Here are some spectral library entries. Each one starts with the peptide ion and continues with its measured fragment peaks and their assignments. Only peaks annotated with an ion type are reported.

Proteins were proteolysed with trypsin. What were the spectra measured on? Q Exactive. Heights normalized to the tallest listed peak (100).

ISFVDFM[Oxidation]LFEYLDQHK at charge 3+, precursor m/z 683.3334
147.113 <37> y1
173.129 <100> a2
201.123 <37> b2
284.172 <36> y2
330.180 <37> b3-H2O
410.137 <87> internal DFM[Oxidation]
412.230 <29> y3
523.222 <22> internal DFM[Oxidation]L
527.256 <36> y4
640.340 <30> y5
803.411 <32> y6
1079.512 <46> y8
ID confidence: high

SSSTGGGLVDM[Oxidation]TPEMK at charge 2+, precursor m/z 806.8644
129.102 <37> y1-H2O
147.077 <25> a2
147.113 <10> y1
157.061 <13> b2-H2O
175.071 <40> b2
228.135 <61> internal GGL
244.093 <43> b3-H2O
278.154 <34> y2
285.157 <7> internal GGGL
327.204 <8> internal GGLV
345.140 <15> b4-H2O
504.249 <100> y4
516.205 <8> b7-H2O
605.297 <11> y5
803.361 <8> y7-CH4SO
867.360 <57> y7
902.427 <29> y8-CH4SO
966.426 <50> y8
1015.513 <8> y9-CH4SO
1072.531 <8> y10-CH4SO
1079.509 <10> y9
1136.531 <13> y10
1186.573 <12> y12-CH4SO
1193.552 <26> y11
1250.575 <13> y12
ID confidence: high

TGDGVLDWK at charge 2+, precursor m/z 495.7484
72.082 <15> imm. V
74.061 <100> a1
84.082 <11> imm. K-NH3
86.097 <41> imm. L/I
88.040 <2> imm. D
129.103 <19> y1-H2O
130.087 <9> y1-NH3
131.082 <45> a2
141.066 <5> b2-H2O
145.061 <2> internal GD-CO
147.113 <20> y1
157.097 <5> internal GV
159.077 <59> b2
159.092 <21> imm. W
173.056 <5> internal GD
201.124 <3> internal LD-CO
229.119 <3> internal LD
256.093 <4> b3-H2O
272.124 <8> internal DGV
274.104 <11> b3
313.114 <3> b4-H2O
315.182 <4> y2-H2O
316.166 <8> y2-NH3
329.145 <3> internal GDGV
331.125 <6> b4
333.192 <62> y2
385.208 <4> internal DGVL
402.199 <8> a5
412.183 <4> b5-H2O
430.194 <4> b5
430.209 <3> y3-H2O
448.220 <18> y3
543.294 <4> y4-H2O
561.304 <24> y4
660.371 <4> y5
717.394 <16> y6
832.420 <13> y7
889.443 <12> y8
ID confidence: high

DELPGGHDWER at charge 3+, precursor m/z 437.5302
102.056 <19> imm. E
110.072 <46> imm. H
112.087 <9> imm. R-NH3
175.119 <62> y1
212.103 <10> internal PGG
217.082 <100> a2
245.077 <85> b2
304.161 <6> y2
349.162 <6> internal PGGH
464.189 <9> internal PGGHD
477.214 <12> y8++
490.241 <27> y3
605.268 <20> y4
742.328 <4> y5
799.346 <12> y6
856.370 <37> y7
ID confidence: high